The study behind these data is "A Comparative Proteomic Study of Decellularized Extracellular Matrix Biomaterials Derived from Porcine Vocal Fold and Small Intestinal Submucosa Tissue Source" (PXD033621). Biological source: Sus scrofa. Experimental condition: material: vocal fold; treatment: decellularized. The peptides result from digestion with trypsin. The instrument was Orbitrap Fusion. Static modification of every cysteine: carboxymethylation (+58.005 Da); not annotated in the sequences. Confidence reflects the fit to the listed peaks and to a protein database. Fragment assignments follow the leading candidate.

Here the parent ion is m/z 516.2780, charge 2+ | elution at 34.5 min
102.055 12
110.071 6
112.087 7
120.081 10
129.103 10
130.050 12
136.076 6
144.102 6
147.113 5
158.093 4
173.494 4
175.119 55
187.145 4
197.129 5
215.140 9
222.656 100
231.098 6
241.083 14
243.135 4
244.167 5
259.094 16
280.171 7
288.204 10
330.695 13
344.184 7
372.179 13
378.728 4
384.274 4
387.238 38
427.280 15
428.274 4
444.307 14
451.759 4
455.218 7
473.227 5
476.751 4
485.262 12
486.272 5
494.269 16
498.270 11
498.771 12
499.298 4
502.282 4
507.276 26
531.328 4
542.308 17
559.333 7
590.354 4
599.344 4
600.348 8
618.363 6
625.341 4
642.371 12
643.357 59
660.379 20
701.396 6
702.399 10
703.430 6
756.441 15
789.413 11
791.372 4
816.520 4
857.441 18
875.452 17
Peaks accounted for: y1 175.119 | y3 444.307 | y4 559.333 | y4++ 280.171 | y5 660.379 | y5++ 330.695 | y6++ 387.238 | y7++ 451.759 | b1 130.050 | b2 259.094 | b3 372.179 | b4 473.227 | b7 857.441 | y1-NH3 158.093 | y3-NH3 427.280 | y4-NH3 542.308 | y5-H2O 642.371 | y5-NH3 643.357 | y6-NH3 756.441 | y6-NH3++ 378.728 | b2-H2O 241.083 | b4-H2O 455.218 | a1 102.055 | a2 231.098 | a3 344.184 | p-H2O++ 507.276 | int IT-CO 187.145 | int IT-H2O 197.129 | int IT 215.140 | int EI 243.135 | int TDLR 486.272 | R-NH3 immonium 112.087
Candidates:
1. [+27.9949]-TEITDLRR: 0.90
Molecular formula: C42H74N14O16; Theoretical neutral mass: 1030.5407 Da; Precursor error: +0.7 ppm; Intensity explained: 58%; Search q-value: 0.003; Protein match: Keratin 15 (KRT15, A0A8D1RBU8); Measured neutral mass: 1030.541 Da; Residues whose order the peaks leave open: L6-R7